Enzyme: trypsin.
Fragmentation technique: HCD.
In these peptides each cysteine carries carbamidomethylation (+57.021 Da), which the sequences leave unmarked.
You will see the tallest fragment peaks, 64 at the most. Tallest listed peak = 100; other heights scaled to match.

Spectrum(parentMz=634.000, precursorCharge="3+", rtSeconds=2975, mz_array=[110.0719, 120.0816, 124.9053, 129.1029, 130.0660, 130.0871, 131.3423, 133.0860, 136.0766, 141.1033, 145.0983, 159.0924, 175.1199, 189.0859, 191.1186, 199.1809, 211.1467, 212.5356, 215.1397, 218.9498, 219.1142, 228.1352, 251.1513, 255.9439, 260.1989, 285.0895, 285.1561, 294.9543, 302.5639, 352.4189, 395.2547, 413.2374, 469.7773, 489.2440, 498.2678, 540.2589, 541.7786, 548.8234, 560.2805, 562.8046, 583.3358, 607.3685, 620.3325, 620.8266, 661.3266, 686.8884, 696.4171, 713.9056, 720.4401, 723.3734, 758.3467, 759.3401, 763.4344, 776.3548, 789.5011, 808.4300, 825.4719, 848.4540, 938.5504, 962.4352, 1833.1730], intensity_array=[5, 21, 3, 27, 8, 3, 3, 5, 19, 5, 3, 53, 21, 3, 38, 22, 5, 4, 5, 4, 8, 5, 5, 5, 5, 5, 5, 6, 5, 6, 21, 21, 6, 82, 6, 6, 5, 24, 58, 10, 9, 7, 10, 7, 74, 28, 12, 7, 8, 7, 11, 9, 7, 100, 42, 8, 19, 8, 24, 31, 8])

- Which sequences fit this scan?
  AFKVHLQ(+0.98)LWDTAGQER - 0.99

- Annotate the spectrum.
  - 175.1199: y1
- 489.2440: y4
- 560.2805: y5
- 661.3266: y6
- 776.3548: y7
- 962.4352: y8
- 219.1142: b2
- 583.3358: b5
- 696.4171: b6
- 825.4719: b7
- 413.2374: b7²⁺
- 938.5504: b8
- 469.7773: b8²⁺
- 620.3325: b10²⁺
- 758.3467: y7-H2O
- 759.3401: y7-NH3
- 808.4300: b7-NH3
- 191.1186: a2
- 251.1513: internal HL
- 110.0719: Imm-H
- 120.0816: Imm-F
- 159.0924: Imm-W

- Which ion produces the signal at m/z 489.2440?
  m/z: 489.2440 | Ion: y4 | Description: the last 4 residues (GQER), charge 1+

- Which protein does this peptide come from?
  Ras-related protein Rab-27B (RAB27B, O00194), residues 65 to 80.

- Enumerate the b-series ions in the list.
  b2, b5, b6, b7, b8 and b10.